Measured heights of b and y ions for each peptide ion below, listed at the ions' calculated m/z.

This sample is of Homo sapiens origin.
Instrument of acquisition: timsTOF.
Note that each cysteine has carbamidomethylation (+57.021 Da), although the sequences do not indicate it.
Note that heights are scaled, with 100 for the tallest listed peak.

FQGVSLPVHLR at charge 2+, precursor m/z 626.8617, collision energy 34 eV
276.134 50 <b2>
333.156 12 <b3>
425.262 19 <y3>
524.330 56 <y4>
621.383 68 <y5>
632.340 48 <b6>
734.467 32 <y6>
821.499 82 <y7>
920.568 24 <y8>
977.589 100 <y9>
1105.648 20 <y10>

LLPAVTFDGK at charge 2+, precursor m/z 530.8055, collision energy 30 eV
227.175 27 <b2>
319.161 35 <y3>
466.230 14 <y4>
567.277 53 <y5>
666.346 48 <y6>
737.383 49 <y7>
834.436 100 <y8>
947.520 20 <y9>

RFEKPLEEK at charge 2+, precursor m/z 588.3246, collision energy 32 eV
276.155 22 <y2>
304.177 14 <b2>
405.198 31 <y3>
433.219 43 <b3>
518.282 16 <y4>
561.314 96 <b4>
615.335 77 <y5>
658.367 35 <b5>
743.430 28 <y6>
771.451 75 <b6>
872.472 12 <y7>
900.494 100 <b7>
1019.541 10 <y8>
1029.536 18 <b8>

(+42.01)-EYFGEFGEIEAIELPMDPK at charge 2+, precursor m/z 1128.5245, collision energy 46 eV
482.192 71 <b3>
539.214 91 <b4>
587.286 100 <y5>
668.256 40 <b5>
700.370 35 <y6>
829.412 93 <y7>
942.496 20 <y8>
1001.389 69 <b8>
1013.534 71 <y9>
1114.473 59 <b9>
1142.576 44 <y10>
1255.660 31 <y11>
1441.724 36 <y13>

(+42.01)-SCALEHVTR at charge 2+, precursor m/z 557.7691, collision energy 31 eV
276.167 84 <y2>
361.118 54 <b3>
375.235 65 <y3>
474.202 68 <b4>
512.294 25 <y4>
641.337 56 <y5>
754.421 28 <y6>
825.458 31 <y7>
839.372 75 <b7>
940.419 100 <b8>
985.488 37 <y8>

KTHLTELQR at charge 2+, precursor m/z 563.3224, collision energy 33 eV
230.150 8 <b2>
303.178 13 <y2>
367.209 6 <b3>
416.262 16 <y3>
480.293 34 <b4>
545.304 16 <y4>
581.341 20 <b5>
646.352 100 <y5>
710.383 13 <b6>
759.436 94 <y6>
823.467 11 <b7>
896.495 39 <y7>
951.526 6 <b8>
997.543 20 <y8>

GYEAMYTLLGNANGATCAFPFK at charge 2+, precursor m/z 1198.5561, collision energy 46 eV
350.135 42 <b3>
391.234 100 <y3>
421.172 77 <b4>
538.302 53 <y4>
552.212 61 <b5>
609.340 58 <y5>
715.276 37 <b6>
769.370 35 <y6>
816.323 95 <b7>
870.418 73 <y7>
929.407 23 <b8>
941.455 29 <y8>
998.476 77 <y9>
1042.491 41 <b9>
1099.513 42 <b10>
1112.519 49 <y10>
1183.556 45 <y11>
1213.556 77 <b11>
1284.593 31 <b12>
1297.599 49 <y12>
1354.621 26 <y13>
1455.657 23 <b14>
1467.705 33 <y14>
1526.694 98 <b15>
1580.789 32 <y15>
1627.742 34 <b16>
1681.837 56 <y16>

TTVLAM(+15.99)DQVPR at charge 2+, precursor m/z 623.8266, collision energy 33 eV
272.172 48 <y2>
302.171 66 <b3>
371.240 66 <y3>
415.255 47 <b4>
486.292 57 <b5>
499.299 68 <y4>
614.326 100 <y5>
748.355 43 <b7>
761.361 95 <y6>
832.398 51 <y7>
876.413 32 <b8>
945.482 44 <y8>
975.482 47 <b9>
1044.551 32 <y9>